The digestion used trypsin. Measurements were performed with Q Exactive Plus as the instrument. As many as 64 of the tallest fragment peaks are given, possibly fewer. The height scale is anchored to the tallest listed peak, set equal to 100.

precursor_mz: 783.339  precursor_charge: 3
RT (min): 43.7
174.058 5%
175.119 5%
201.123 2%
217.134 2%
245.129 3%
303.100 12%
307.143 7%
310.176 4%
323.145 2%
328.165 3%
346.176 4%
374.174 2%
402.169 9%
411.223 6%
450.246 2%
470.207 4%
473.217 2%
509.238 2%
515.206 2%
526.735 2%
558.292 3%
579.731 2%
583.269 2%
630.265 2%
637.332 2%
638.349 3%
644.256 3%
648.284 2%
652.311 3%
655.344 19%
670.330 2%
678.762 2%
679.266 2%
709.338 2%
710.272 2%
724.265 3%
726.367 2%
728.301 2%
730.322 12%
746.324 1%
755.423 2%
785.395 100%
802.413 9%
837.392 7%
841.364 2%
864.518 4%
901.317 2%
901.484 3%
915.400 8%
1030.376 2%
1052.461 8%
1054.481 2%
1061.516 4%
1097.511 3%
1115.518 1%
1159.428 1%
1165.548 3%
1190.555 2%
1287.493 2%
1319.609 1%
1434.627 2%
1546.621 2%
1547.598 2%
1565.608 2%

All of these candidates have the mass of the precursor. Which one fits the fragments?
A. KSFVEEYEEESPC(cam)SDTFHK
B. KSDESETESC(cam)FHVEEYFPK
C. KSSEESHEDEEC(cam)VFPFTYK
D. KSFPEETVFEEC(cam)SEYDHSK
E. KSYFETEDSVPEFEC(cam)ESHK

C - KSSEESHEDEEC(cam)VFPFTYK. Ion matches (b and y): 0 for A, 0 for B, 16 for C, 0 for D and 0 for E.

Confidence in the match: secure
Peaks accounted for: internal FP-28 = 217.134; internal FP = 245.129; y2 = 310.176; internal PFT-18 = 328.165; internal PFT = 346.176; y3 = 411.223; internal PFTY = 509.238; b9^2 = 515.206; y4 = 558.292; b10^2 = 579.731; b6-18 = 630.265; y5-18 = 637.332; b11^2 = 644.256; b6 = 648.284; y5 = 655.344; b12^2 = 724.265; y6-17 = 785.395; y6 = 802.413; y7 = 901.484; y8 = 1061.516; y9 = 1190.555; b11 = 1287.493; y10 = 1319.609; y11 = 1434.627